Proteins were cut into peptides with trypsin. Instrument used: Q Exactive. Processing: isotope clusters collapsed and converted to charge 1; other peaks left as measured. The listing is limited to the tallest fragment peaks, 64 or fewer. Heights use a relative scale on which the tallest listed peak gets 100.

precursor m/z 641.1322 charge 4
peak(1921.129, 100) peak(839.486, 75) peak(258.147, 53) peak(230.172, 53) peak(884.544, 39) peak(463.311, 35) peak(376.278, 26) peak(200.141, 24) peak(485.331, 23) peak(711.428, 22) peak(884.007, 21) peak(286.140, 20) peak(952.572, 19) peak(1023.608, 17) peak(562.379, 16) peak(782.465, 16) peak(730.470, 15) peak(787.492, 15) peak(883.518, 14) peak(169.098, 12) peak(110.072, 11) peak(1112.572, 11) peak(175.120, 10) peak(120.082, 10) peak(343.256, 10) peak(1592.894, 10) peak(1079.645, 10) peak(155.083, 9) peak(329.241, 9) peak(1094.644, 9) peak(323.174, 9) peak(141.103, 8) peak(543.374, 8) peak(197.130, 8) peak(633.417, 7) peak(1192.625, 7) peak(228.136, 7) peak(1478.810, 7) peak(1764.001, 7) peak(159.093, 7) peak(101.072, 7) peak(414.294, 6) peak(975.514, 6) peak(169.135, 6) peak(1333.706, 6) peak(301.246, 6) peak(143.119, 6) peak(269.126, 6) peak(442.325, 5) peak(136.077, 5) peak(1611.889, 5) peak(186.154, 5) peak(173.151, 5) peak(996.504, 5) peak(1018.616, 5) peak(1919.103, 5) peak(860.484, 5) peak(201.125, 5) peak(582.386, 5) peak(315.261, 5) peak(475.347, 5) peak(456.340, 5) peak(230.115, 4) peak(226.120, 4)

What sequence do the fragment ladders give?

The 4+ precursor ion, m/z 641.1322, has neutral mass 2560.500 Da.

y ions read from the C-terminal end; the starting point is water plus a proton (19.018):
y1 376.278: +357.260 = K(+229.16)
y2 463.311: +87.033 = S
y3 562.379: +99.068 = V
y4 633.417: +71.038 = A
y5 730.470: +97.053 = P
y6 787.492: +57.022 = G
y7 884.544: +97.052 = P
Step from the last y ion to MH+: 1676.96 = an unread stretch

Start at 1.007 (a proton) and follow the b series from the N-terminus:
b1 343.256: +342.249 = L/I with the terminal +229.16
b2 414.294: +71.038 = A
b3 485.331: +71.037 = A
b4 582.386: +97.055 = P
b5 711.428: +129.042 = E
b6 782.465: +71.037 = A
b7 839.486: +57.021 = G
b8 952.572: +113.086 = L/I
b9 1023.608: +71.036 = A
b10 1094.644: +71.036 = A

Joining the ladders at b 1094.644 and y 884.544: 583.33 = an unread stretch

Partial sequence: (+229.16)-LAAPEAGLAA[583.33 Da]PGPAVSK(+229.16). L is written for L/I.

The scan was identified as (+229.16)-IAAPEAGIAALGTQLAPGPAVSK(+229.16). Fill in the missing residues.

583.33 Da is LGTQLA, whose residues add up to 583.333.
Total: 2560.499 Da calculated, 2560.500 Da from the precursor.

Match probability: 0.99
What each peak is: immonium Q = 101.072 | internal AP-CO = 141.103 | internal PG = 155.083 | internal AP = 169.098 | internal APG = 226.120 | internal TQ = 230.115 | intact tag = 230.172 | internal AVS = 258.147 | a1 = 315.261 | internal APGP = 323.174 | b1 = 343.256 | y1 = 376.278 | b2 = 414.294 | y2 = 463.311 | b3 = 485.331 | y3 = 562.379 | b4 = 582.386 | y4 = 633.417 | b5 = 711.428 | y5 = 730.470 | b6 = 782.465 | y6 = 787.492 | b7 = 839.486 | y7 = 884.544 | b8 = 952.572 | b9 = 1023.608 | b10 = 1094.644